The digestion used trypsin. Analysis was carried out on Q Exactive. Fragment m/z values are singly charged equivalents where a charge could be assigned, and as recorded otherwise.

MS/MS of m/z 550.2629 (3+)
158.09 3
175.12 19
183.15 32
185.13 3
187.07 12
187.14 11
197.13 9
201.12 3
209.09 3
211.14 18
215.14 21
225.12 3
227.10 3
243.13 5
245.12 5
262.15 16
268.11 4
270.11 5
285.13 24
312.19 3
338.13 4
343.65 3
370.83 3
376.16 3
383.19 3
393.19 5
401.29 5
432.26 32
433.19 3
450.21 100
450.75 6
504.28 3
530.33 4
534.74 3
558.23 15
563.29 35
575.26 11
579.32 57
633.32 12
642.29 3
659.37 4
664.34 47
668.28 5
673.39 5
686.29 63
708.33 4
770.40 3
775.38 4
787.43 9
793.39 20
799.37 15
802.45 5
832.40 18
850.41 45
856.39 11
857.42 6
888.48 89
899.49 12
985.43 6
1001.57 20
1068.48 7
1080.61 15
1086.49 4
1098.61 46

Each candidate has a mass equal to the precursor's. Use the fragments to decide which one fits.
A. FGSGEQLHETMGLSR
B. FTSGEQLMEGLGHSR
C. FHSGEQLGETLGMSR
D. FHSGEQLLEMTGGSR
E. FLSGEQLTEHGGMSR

Answer: C, FHSGEQLGETLGMSR.

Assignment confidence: 99%
What each peak is:
| m/z | ion |
|---|---|
| 175.12 | y(1) |
| 262.15 | y(2) |
| 393.19 | y(3) |
| 450.21 | y(4) |
| 563.29 | y(5) |
| 664.34 | y(6) |
| 793.39 | y(7) |
| 850.41 | y(8) |
| 285.13 | b(2) |
| 558.23 | b(5) |
| 686.29 | b(6) |
| 343.65 | b(6)++ |
| 799.37 | b(7) |
| 856.39 | b(8) |
| 985.43 | b(9) |
| 1086.49 | b(10) |
| 158.09 | y(1)-NH3 |
| 245.12 | y(2)-NH3 |
| 376.16 | y(3)-NH3 |
| 433.19 | y(4)-NH3 |
| 775.38 | y(7)-H2O |
| 832.40 | y(8)-H2O |
| 668.28 | b(6)-H2O |
| 1068.48 | b(10)-H2O |
| 534.74 | b(10)-H2O++ |
| 187.07 | internal-GE |
| 187.14 | internal-TL-CO |
| 197.13 | internal-TL-H2O |
| 215.14 | internal-TL |